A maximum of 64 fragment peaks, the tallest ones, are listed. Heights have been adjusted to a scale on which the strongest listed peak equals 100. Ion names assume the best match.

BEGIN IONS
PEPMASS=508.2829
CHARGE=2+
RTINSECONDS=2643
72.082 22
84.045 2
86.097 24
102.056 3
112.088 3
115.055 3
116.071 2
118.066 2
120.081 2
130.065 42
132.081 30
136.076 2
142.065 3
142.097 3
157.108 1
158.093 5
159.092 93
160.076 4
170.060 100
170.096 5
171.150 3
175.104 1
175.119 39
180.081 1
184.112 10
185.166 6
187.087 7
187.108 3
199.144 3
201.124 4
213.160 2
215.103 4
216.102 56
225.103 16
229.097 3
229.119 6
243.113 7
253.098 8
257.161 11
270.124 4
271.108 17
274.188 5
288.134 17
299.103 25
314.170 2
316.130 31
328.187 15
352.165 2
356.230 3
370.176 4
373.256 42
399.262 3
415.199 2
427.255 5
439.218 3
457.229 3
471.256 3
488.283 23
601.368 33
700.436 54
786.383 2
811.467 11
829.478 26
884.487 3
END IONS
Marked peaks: immonium V = 72.082, immonium E-H2O = 84.045, immonium L/I = 86.097, immonium E = 102.056, immonium R-NH3 = 112.088, y1-H2O = 157.108, y1-NH3 = 158.093, immonium W = 159.092, int(VV-CO) = 171.150, y1 = 175.119, int(VI-CO) = 185.166, int(DV-CO) = 187.108, int(VV) = 199.144, int(EV-CO) = 201.124, int(VI) = 213.160, int(DV) = 215.103, int(EV) = 229.119, y2-NH3 = 257.161, y2 = 274.188, a2 = 288.134, int(DVV) = 314.170, b2 = 316.130, int(VID) = 328.187, y3-NH3 = 356.230, y3 = 373.256, b3 = 415.199, int(VIDV) = 427.255, int(EVID) = 457.229, y4-NH3 = 471.256, y4 = 488.283, y5 = 601.368, y6 = 700.436, y7-H2O = 811.467, y7 = 829.478
ID: WEVIDVVR, 0.99
Mods: none
Chemical formula: C47H74N12O13
Share of listed intensity explained: 58%
Backbone bonds with an ion: 7 of 7
Precursor neutral mass: 1014.551 Da
Order taken from the database: none

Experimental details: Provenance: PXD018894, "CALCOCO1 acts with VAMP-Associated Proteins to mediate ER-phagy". This sample is of Homo sapiens origin. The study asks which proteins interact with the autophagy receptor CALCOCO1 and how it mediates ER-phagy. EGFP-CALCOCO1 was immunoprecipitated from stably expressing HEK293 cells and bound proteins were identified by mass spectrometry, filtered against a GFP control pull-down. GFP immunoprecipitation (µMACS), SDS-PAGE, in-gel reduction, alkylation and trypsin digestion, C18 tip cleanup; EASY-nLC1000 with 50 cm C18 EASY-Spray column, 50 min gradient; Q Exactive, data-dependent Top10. Sample details: strain: Flp-In T-REx HEK293; material: cell lysate; genotype: stable expression of EGFP-CALCOCO1; treatment: bait: EGFP-CALCOCO1; extract: GFP immunoprecipitate. Digested with trypsin. The peptide ions were fragmented by HCD; the mass spectrometer was Q Exactive.